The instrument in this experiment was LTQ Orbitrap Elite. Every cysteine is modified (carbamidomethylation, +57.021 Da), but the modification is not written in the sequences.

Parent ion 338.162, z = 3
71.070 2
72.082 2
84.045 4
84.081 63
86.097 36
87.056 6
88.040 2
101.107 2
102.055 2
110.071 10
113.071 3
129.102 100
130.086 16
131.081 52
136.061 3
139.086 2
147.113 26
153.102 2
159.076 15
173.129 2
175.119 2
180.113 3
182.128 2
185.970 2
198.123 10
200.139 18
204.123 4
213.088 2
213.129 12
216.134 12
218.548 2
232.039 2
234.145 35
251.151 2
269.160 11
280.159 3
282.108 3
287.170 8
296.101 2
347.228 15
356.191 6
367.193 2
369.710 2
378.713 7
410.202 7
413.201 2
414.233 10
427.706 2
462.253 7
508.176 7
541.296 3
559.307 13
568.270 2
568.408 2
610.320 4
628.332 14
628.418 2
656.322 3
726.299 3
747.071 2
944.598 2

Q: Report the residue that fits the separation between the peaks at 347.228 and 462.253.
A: gap=115.025; residue=aspartate (D); residue mass=115.027

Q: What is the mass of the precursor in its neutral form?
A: Computed: 1011.464 Da. Method: (m/z − 1.00728) × 3.

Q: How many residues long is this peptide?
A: Number of residues: 9.

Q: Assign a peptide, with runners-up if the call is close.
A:
  SAKS[Phospho]PDISK 0.99

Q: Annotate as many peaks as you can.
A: 147.113 (y1); 234.145 (y2); 347.228 (y3); 462.253 (y4); 559.307 (y5); 280.159 (y5^2); 726.299 (y6); 427.706 (y7^2); 159.076 (b2); 287.170 (b3); 129.102 (y1-H2O); 130.086 (y1-NH3); 216.134 (y2-H2O); 541.296 (y5-H2O); 628.332 (y6-H3PO4); 378.713 (y7-H3PO4^2); 414.233 (y8-H3PO4^2); 269.160 (b3-H2O); 356.191 (b4-H3PO4); 568.270 (b6-H3PO4); 131.081 (a2); 200.139 (int AK); 213.088 (int PD); 296.101 (int KS[Phospho]); 413.201 (int PDIS); 508.176 (int KS[Phospho]PD); 84.081 (immonium K-NH3); 86.097 (immonium L/I); 88.040 (immonium D); 101.107 (immonium K)